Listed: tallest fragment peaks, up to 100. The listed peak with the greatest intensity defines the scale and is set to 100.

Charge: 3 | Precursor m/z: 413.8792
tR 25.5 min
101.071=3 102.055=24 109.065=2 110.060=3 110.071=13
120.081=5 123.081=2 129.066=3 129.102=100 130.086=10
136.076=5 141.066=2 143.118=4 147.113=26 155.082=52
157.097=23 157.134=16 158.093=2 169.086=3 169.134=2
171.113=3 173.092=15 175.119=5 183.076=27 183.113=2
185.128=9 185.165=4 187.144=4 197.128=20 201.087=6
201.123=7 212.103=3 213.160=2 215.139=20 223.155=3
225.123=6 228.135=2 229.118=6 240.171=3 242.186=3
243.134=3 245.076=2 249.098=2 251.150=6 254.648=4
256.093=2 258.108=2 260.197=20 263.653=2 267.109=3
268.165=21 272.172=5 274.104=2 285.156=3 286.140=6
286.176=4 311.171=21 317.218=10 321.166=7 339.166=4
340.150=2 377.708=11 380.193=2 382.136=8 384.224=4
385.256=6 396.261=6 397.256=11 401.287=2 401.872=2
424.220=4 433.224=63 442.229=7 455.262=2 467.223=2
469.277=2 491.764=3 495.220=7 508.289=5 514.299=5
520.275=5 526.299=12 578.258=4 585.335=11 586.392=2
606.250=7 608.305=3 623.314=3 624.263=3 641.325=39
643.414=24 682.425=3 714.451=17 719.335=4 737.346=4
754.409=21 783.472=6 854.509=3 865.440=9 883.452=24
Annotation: {"147.113": "y(1)", "260.197": "y(2)", "397.256": "y(3)", "526.299": "y(4)", "263.653": "y(4)++", "641.325": "y(5)", "321.166": "y(5)++", "754.409": "y(6)", "377.708": "y(6)++", "883.452": "y(7)", "442.229": "y(7)++", "491.764": "y(8)++", "520.275": "y(9)++", "201.087": "b(2)", "258.108": "b(3)", "129.102": "y(1)-H2O", "130.086": "y(1)-NH3", "242.186": "y(2)-H2O", "508.289": "y(4)-H2O", "254.648": "y(4)-H2O++", "623.314": "y(5)-H2O", "865.440": "y(7)-H2O", "433.224": "y(7)-H2O++", "183.076": "b(2)-H2O", "339.166": "b(4)-H2O", "102.055": "a(1)", "173.092": "a(2)", "101.071": "int(AG-CO)", "129.066": "int(AG)", "157.097": "int(GV)", "201.123": "int(VE-CO)", "215.139": "int(EL-CO)", "223.155": "int(HL-CO)", "225.123": "int(EL-H2O)", "228.135": "int(AGV)", "229.118": "int(VE)", "243.134": "int(EL)", "245.076": "int(DE)", "249.098": "int(EH-H2O)", "251.150": "int(HL)", "267.109": "int(EH)", "286.140": "int(GVE)", "380.193": "int(EHL)", "382.136": "int(DEH)", "495.220": "int(LDEH)", "110.071": "Imm-H"}
Putative peptide: EAGVELDEHLK (confident)
Theoretical neutral mass: 1238.6143 Da | Error: +1.2 ppm | Matched intensity: 63% | Bond coverage: 9 of 10 | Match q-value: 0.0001 | Protein's organism: Streptomyces albidoflavus | Measured neutral mass: 1238.616 Da
Likely also present: LAGGVAVIK, charge 2, m/z 414.27; its peaks: b(2) 185.128, b(6) 469.277, y(6) 586.392, y(7) 643.414, y(8) 714.451

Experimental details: Protease for the digest: trypsin. Fragmentation was carried out by HCD, with Orbitrap Exploris 480 as the instrument.